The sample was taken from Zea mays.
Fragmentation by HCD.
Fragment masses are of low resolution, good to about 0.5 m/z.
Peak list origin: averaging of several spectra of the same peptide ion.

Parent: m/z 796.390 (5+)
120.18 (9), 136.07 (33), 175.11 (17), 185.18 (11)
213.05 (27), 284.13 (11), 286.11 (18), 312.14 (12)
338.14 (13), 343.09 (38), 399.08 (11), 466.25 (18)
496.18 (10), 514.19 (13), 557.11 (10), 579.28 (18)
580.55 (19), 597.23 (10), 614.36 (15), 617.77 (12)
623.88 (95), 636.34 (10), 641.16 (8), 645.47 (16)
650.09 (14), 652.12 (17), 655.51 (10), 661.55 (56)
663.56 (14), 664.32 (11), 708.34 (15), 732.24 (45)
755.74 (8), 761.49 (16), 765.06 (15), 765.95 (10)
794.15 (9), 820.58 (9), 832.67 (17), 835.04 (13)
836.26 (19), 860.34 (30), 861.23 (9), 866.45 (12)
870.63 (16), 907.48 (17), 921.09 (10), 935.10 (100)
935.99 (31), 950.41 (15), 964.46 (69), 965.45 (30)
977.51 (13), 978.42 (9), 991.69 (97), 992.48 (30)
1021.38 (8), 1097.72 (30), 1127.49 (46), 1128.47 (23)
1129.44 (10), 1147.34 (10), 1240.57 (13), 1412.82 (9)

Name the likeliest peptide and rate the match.
ARDPPVHTFPHHEFAEIPDVSDTAALYGAQELQYR (0.99)

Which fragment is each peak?
y1 at 175.11, y2 at 338.14, y3 at 466.25, y4 at 579.28, y5 at 708.34, y6 at 836.26, y7 at 907.48, y8 at 964.46, y9 at 1127.49, y10 at 1240.57, y17^2 at 950.41, b3 at 343.09, b6 at 636.34, b9 at 1021.38, b13^2 at 761.49, b14^2 at 835.04, b15^2 at 870.63, b16^2 at 935.10, b17^2 at 991.69, b17^3 at 661.55, b19^2 at 1097.72, b19^3 at 732.24, b21^3 at 794.15, b22^3 at 832.67, immonium F at 120.18, immonium Y at 136.07, y8+i at 965.45, y9+i at 1128.47